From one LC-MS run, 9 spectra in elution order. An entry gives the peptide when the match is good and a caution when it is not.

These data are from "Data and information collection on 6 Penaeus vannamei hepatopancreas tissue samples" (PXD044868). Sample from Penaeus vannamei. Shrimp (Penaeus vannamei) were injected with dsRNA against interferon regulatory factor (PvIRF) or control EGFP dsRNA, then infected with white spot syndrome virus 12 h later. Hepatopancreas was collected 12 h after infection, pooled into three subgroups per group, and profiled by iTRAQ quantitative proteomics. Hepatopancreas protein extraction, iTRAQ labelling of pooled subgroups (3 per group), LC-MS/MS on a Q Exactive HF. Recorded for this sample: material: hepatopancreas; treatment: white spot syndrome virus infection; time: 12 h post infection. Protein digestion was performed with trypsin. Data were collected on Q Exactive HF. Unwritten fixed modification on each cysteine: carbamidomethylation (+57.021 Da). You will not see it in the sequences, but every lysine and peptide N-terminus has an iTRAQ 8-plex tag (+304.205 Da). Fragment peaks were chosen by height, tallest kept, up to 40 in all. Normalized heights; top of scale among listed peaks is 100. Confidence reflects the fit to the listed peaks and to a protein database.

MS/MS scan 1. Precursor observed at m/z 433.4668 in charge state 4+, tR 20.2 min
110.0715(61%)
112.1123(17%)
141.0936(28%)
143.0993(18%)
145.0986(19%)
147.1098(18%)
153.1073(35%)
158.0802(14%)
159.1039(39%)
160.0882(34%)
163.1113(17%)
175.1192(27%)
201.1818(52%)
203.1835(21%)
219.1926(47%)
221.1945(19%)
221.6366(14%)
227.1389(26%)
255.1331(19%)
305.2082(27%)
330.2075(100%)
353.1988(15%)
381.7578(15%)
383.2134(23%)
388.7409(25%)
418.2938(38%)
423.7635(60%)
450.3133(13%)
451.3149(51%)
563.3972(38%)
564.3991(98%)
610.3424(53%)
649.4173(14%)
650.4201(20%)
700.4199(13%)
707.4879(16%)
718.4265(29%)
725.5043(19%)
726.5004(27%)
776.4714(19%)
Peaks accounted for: none
Best match: not identified
Observed mass: 1729.838 Da

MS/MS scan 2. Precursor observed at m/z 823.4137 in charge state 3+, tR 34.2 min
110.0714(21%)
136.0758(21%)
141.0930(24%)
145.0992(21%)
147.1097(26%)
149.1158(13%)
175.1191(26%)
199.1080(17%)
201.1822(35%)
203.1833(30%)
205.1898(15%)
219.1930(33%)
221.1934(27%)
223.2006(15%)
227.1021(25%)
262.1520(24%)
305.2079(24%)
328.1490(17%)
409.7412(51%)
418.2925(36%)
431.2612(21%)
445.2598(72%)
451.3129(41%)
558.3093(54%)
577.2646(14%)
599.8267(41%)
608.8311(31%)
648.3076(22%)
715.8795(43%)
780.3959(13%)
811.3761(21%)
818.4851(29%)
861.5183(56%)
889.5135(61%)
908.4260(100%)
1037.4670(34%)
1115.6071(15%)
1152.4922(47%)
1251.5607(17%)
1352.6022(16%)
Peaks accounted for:
175.1191,y1
262.1520,y2
648.3076,y5
811.3761,y6
908.4260,y7
1037.4670,y8
1152.4922,y9
1251.5607,y10
1352.6022,y11
409.7412,b5^2
889.5135,b6
445.2598,b6^2
1115.6071,b8
558.3093,b8^2
608.8311,b9^2
715.8795,b11^2
780.3959,b12^2
599.8267,b9-18^2
861.5183,a6
199.1080,internal-PE-28
227.1021,internal-PE
328.1490,internal-PET
136.0758,imm Y
Best match: RATANAPETVDEPYAWESR as its M+1 isotope (prob. 0.99)
Formula: C100[13C]7H163N30[15N]O36; Observed mass: 2467.219 Da (M+1 peak); Residues the ladder does not order: R1-N5, P7-E8, A15-E17

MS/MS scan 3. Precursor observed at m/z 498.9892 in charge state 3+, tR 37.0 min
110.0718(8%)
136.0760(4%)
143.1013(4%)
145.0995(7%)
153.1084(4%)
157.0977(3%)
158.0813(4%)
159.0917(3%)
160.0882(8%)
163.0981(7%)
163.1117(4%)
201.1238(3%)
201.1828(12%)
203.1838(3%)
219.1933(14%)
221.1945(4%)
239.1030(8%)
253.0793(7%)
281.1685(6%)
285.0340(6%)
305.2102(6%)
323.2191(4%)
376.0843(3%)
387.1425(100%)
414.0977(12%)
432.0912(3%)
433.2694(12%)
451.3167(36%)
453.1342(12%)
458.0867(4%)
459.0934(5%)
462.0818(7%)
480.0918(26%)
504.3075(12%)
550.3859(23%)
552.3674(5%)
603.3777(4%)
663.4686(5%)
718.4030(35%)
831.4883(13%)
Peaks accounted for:
451.3167,y1
550.3859,y2
663.4686,y3
433.2694,b1
504.3075,b2
603.3777,b3
718.4030,b4
831.4883,b5
305.2102,cleaved tag
Best match: QAVDIIVK as its M+1 isotope (prob. 0.99)
Formula: C54[13C]14H120N16[15N]2O18; Observed mass: 1493.946 Da (M+1 peak); Residues the ladder does not order: none

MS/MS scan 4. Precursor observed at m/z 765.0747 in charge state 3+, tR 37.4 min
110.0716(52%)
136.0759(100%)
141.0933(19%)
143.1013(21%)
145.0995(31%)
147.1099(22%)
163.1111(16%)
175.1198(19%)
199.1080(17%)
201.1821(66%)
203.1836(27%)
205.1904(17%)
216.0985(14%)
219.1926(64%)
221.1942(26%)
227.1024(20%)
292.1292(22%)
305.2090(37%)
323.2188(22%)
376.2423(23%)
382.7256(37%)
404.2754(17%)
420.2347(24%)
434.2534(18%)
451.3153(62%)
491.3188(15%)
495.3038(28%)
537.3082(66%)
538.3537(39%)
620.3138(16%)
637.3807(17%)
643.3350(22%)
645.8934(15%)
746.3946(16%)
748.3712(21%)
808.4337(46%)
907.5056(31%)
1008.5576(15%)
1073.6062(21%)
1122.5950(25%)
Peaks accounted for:
451.3153,y1
538.3537,y2
382.7256,y4^2
491.3188,b2
808.4337,b5
907.5056,b6
1008.5576,b7
1122.5950,b8
136.0759,imm Y
Best match: SVSTEVTNYELPESK as its M+2 isotope (prob. 0.95)
Formula: C86[13C]14H163N23[15N]2O35; Observed mass: 2292.202 Da (M+2 peak); Residues the ladder does not order: S1-V2, S3-E5, Y9-L11, P12-E13

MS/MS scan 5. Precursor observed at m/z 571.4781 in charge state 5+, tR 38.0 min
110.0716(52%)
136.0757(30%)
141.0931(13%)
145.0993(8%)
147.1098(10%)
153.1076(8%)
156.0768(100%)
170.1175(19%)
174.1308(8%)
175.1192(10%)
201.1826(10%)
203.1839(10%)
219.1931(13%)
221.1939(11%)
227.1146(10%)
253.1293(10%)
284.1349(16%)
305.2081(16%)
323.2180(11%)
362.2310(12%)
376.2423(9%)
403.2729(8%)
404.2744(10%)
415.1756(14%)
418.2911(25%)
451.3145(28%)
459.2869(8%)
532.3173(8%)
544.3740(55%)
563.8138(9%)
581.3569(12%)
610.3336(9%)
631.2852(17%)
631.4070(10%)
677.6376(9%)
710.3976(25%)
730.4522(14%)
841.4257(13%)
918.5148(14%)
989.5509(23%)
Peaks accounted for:
175.1192,y1
631.2852,y5
677.6376,y17^3
418.2911,b1
581.3569,b2
710.3976,b3
110.0716,imm H
136.0757,imm Y
Best match: LYELPPVEVHSCDQNHPCQAR (prob. 0.45)
Observed mass: 2852.354 Da

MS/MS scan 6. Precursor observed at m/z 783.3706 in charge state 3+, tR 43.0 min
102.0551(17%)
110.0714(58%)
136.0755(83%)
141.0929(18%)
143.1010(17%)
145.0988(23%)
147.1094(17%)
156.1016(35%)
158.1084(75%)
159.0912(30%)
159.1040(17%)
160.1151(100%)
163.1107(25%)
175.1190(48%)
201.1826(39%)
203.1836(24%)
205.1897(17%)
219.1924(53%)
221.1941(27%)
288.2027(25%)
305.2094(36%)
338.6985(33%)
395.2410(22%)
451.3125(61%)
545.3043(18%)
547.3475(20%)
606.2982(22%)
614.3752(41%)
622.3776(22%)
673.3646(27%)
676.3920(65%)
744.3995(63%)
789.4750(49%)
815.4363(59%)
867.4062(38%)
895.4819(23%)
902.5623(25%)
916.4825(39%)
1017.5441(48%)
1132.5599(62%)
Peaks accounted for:
451.3125,y1
614.3752,y2
606.2982,b3
867.4062,b5
102.0551,imm E
136.0755,imm Y
159.0912,imm W
Best match: GEDFNYQSGDMWYK (prob. 0.55)
Observed mass: 2347.090 Da

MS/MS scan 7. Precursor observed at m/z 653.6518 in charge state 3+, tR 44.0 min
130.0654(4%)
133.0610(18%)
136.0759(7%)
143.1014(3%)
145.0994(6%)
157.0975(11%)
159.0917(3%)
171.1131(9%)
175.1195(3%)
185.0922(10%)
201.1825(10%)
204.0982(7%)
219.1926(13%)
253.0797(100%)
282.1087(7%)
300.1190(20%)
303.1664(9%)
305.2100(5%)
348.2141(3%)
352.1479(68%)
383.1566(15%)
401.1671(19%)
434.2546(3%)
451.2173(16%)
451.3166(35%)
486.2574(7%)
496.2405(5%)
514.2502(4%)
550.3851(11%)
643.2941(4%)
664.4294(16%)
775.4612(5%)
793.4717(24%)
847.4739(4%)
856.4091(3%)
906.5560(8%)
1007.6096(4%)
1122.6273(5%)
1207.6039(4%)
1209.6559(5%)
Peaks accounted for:
175.1195,y1
434.2546,b1
136.0759,imm Y
159.0917,imm W
305.2100,cleaved tag
Best match: EFWTAYEDVHAER as its M+2 isotope (prob. 0.20); else EETEGTAYAWREGR (prob. 0.10)
Observed mass: 1957.934 Da (M+2 peak)

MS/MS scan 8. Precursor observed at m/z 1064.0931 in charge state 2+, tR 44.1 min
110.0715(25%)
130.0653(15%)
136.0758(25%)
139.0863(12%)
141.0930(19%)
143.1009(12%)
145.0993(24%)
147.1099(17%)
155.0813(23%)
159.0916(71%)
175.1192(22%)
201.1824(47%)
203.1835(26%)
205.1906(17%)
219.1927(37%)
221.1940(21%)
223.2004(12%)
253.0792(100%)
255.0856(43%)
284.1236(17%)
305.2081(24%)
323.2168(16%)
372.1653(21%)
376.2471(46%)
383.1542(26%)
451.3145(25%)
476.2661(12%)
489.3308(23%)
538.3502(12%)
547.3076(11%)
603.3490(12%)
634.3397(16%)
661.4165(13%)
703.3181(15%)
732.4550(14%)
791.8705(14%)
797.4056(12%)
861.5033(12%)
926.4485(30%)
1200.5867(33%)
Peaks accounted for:
451.3145,y1
538.3502,y2
376.2471,b1
489.3308,b2
661.4165,b4
732.4550,b5
861.5033,b6
Best match: ALTAAEGQVNDLTSK as its M+1 isotope (prob. 0.40); else ALTAAEGQVN(deam)DLTSK (prob. 0.35); else ALTAAEGQ(deam)VNDLTSK (prob. 0.05)
Observed mass: 2126.172 Da (M+1 peak)

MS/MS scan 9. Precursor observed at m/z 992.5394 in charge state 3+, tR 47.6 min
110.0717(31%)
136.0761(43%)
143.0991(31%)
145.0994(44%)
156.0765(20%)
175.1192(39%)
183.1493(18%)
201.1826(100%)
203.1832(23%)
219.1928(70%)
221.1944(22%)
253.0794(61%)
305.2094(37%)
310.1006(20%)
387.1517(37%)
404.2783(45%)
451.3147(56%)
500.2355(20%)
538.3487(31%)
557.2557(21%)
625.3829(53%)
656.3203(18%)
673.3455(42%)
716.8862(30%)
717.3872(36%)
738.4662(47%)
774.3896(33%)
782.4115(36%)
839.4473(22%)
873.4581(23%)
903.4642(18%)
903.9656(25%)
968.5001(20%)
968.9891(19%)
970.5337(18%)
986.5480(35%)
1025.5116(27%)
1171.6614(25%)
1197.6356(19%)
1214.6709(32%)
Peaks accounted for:
451.3147,y1
538.3487,y2
625.3829,y3
738.4662,y4
404.2783,b1
716.8862,b10^2
782.4115,b11^2
903.4642,b13^2
1214.6709,b8-17
305.2094,cleaved tag
717.3872,b10^2 iso1
903.9656,b13^2 iso1
Best match: VMVRPWTGSNMLEENSVLSSK as its M+3 isotope (prob. 0.75); else VMVRPWTGSNMLEEN(deam)SVLSSK as its M+2 isotope (prob. 0.10)
Observed mass: 2974.596 Da (M+3 peak)